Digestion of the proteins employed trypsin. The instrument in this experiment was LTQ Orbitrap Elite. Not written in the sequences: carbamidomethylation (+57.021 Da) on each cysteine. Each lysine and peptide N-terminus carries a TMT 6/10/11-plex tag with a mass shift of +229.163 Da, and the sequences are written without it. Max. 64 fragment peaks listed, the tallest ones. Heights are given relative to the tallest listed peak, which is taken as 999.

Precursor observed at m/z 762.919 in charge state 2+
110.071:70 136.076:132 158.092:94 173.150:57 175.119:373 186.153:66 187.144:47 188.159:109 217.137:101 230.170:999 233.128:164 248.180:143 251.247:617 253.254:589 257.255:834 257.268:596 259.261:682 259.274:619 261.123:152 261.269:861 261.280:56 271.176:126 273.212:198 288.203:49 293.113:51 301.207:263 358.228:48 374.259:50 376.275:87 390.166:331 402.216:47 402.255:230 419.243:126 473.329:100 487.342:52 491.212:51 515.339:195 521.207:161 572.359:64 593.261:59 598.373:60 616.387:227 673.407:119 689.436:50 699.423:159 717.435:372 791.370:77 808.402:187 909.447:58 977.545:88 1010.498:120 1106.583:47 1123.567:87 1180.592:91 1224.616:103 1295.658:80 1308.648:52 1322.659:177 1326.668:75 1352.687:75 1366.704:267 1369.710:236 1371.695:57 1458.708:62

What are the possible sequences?
1) ATLTTPYEMIR	very strong, 99%

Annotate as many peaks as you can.
136.076 Y immonium, 158.092 y1-NH3, 175.119 y1, 230.170 intact tag, 271.176 y2-NH3, 273.212 a1, 288.203 y2, 301.207 b1, 374.259 a2, 390.166 internal-PYE, 402.216 y3-NH3, 402.255 b2, 419.243 y3, 487.342 a3, 491.212 internal-TPYE, 515.339 b3, 521.207 internal-PYEM, 598.373 b4-H2O, 616.387 b4, 689.436 a5, 699.423 b5-H2O, 717.435 b5, 791.370 y6-NH3, 808.402 y6, 909.447 y7, 977.545 b7, 1010.498 y8, 1106.583 b8

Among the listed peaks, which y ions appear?
y1, y2, y3, y6, y7 and y8.